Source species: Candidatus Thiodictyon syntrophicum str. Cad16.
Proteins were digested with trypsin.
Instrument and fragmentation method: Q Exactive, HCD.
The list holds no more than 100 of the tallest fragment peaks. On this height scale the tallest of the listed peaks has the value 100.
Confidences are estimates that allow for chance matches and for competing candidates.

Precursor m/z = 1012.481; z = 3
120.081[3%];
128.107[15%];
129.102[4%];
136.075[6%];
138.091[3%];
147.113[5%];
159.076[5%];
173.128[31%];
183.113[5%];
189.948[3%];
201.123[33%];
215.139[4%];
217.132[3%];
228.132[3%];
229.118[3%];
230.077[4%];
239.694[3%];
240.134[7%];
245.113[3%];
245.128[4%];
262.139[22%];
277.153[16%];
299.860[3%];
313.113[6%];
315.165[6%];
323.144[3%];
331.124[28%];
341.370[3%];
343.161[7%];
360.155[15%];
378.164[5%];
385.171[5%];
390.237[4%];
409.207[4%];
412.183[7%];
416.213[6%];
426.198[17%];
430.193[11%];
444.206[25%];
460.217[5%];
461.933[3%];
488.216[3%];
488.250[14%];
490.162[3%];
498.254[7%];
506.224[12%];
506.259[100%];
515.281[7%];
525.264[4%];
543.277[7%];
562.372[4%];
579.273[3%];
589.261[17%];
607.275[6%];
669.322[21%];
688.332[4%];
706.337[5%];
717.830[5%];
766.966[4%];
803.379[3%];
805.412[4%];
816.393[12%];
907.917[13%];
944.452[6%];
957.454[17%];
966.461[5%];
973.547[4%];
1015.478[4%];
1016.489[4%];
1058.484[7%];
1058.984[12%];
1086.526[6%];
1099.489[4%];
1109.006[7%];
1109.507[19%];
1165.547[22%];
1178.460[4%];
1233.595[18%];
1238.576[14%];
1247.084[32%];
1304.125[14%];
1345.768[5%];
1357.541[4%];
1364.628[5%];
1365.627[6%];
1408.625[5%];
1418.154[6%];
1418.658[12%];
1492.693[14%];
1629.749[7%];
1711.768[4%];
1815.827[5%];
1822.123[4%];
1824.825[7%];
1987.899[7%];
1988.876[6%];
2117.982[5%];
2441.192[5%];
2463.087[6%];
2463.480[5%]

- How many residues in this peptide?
  27 residues.

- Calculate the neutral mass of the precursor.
  3034.421 Da [(m/z − 1.00728) × 3].

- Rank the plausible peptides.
  * VTGGDLYLTSDVGQHQMFAAQFYPFDK | 99%

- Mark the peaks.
  immonium F at 120.081; y1-H2O at 129.102; immonium Y at 136.075; y1 at 147.113; internal TG at 159.076; a2 at 173.128; b2-H2O at 183.113; b2 at 201.123; internal LT at 215.139; internal PF-CO at 217.132; internal DL at 229.118; internal GGD at 230.077; b3-H2O at 240.134; y2-NH3 at 245.113; internal PF at 245.128; y2 at 262.139; internal LY at 277.153; b4 at 315.165; internal GQH at 323.144; internal TGGD at 331.124; internal GGDL at 343.161; internal PFD at 360.155; internal LYL at 390.237; y3 at 409.207; b5-H2O at 412.183; b5 at 430.193; y4-H2O at 488.250; y4 at 506.259; a6 at 515.281; b6-H2O at 525.264; b6 at 543.277; y5 at 669.322; b7-H2O at 688.332; b7 at 706.337; y6 at 816.393; y15++ at 907.917; y7 at 944.452; y16++ at 957.454; y8 at 1015.478; y8 iso1 at 1016.489; y18++ at 1058.484; y18++ iso1 at 1058.984; y9 at 1086.526; y19++ at 1109.006; y20++ at 1165.547; y10 at 1233.595; y21-NH3++ at 1238.576; y21++ at 1247.084; y11 at 1364.628; y11 iso1 at 1365.627; y25++ at 1418.154; y25++ iso1 at 1418.658; y12 at 1492.693; y13 at 1629.749

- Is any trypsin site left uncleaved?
  Zero missed sites.